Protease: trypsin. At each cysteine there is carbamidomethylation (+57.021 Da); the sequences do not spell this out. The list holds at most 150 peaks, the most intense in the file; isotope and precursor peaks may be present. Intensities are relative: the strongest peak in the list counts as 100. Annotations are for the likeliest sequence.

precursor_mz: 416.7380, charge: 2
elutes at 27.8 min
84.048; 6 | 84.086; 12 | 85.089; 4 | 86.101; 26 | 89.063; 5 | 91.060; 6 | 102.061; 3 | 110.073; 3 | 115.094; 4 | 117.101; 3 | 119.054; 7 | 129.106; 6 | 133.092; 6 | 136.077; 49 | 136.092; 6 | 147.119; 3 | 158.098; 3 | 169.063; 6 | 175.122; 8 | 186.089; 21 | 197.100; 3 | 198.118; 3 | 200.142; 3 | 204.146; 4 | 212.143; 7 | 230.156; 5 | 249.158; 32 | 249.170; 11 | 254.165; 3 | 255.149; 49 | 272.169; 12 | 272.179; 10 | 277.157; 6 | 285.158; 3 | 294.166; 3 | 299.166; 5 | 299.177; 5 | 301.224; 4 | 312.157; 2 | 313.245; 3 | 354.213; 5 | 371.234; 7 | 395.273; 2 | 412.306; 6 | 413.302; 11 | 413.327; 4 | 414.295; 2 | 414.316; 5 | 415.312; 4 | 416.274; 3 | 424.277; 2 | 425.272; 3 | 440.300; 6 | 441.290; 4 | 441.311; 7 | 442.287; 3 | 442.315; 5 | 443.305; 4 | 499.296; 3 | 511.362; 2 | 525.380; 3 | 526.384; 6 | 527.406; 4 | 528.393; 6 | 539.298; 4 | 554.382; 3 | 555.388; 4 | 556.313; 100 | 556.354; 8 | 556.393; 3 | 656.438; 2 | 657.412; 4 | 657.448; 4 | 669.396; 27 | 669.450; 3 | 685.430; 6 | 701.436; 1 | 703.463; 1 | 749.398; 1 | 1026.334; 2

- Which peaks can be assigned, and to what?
  immonium Y = 136.08, y1 = 175.12, a2 = 249.16, y2-NH3 = 255.15, y2 = 272.17, b2 = 277.16, int IGQ = 299.17, y3-NH3 = 354.21, y3 = 371.23, y4 = 499.30, y5-NH3 = 539.30, y5 = 556.31, y6 = 669.40

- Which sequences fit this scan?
  YIGQVPR
Chance of being right: 0.99

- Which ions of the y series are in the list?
  y1, y2, y3, y4, y5 and y6.

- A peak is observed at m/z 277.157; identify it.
  It is b2 at m/z 277.157: the first 2 residues (YI), charge 1+.

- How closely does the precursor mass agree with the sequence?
  Calculated m/z: 416.7374; error: +1.4 ppm.